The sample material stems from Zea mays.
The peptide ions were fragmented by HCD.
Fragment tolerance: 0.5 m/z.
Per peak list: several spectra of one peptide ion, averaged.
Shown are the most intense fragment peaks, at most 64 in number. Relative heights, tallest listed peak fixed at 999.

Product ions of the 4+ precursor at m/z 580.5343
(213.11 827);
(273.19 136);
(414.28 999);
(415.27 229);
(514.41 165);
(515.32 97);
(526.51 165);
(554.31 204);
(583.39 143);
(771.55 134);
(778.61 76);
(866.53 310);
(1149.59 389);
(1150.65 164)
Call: YHIVSPDPNFPDAQLPESHR
Posterior probability: 0.60
Other possibilities: another sequence or form - 0.40
Annotated peaks:
- y7, 866.53
- y10, 1149.59
- b3, 414.28
- b5-NH3, 583.39
- a2, 273.19
- b3 isotope, 415.27
- y10 isotope, 1150.65